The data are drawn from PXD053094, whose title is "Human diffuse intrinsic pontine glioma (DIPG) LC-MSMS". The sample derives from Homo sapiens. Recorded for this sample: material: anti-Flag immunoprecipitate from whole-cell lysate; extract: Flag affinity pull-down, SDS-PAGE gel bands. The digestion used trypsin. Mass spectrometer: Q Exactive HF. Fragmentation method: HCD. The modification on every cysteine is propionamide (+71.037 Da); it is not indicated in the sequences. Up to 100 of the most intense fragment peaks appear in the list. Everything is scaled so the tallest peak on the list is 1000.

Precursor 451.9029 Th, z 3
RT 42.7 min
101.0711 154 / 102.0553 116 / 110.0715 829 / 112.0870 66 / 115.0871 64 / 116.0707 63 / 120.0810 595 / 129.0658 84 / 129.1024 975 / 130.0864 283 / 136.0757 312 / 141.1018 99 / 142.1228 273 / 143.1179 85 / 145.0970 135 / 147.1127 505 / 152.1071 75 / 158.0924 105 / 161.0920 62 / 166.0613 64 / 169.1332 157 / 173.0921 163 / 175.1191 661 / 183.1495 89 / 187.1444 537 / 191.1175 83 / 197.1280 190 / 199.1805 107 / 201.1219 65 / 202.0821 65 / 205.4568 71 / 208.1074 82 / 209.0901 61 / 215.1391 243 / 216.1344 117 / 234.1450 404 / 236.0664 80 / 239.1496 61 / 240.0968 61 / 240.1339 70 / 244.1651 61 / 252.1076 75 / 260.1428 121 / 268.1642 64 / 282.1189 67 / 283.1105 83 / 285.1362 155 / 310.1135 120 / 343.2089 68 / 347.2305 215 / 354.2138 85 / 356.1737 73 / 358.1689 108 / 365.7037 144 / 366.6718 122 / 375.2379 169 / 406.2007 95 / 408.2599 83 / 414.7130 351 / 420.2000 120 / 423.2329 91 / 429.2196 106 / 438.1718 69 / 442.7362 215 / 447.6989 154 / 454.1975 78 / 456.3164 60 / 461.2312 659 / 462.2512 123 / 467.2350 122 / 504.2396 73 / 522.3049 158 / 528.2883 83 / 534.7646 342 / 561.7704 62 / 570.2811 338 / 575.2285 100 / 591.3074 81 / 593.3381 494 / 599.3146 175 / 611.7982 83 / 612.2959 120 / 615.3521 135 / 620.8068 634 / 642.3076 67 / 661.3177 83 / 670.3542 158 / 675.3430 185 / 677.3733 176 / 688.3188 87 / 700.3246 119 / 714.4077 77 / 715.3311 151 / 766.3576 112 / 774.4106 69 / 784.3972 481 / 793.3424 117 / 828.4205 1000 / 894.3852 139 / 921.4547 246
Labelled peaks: y1 (147.1127), y2 (234.1450), y3 (347.2305), y4 (462.2512), y5 (599.3146), y6 (670.3542), y7 (784.3972), y8 (921.4547), y8(2+) (461.2312), y9(2+) (534.7646), y10(2+) (570.2811), y11(2+) (620.8068), b2 (215.1391), b9(2+) (504.2396), y1-H2O (129.1024), y1-NH3 (130.0864), y2-H2O (216.1344), y10-NH3(2+) (561.7704), y11-H2O(2+) (611.7982), y11-NH3(2+) (612.2959), b2-H2O (197.1280), b3-H2O (268.1642), a2 (187.1444), int(TA-CO) (145.0970), int(TA) (173.0921), int(LS) (201.1219), int(HN) (252.1076), int(FH) (285.1362), int(AFH) (356.1737), int(NAHD) (438.1718), imm. H (110.0715), imm. F (120.0810)
Best hit: ITAFHNAHDLSK
Reliability: 99%
Close rivals: -
Formula: C60H92N18O18
Calculated mass: 1352.6837 Da
Precursor mass error: +2.3 ppm
Bond coverage: 11 of 11
Protein: Cohesin subunit SA-2 (STAG2, Q8N3U4)
Neutral mass: 1352.687 Da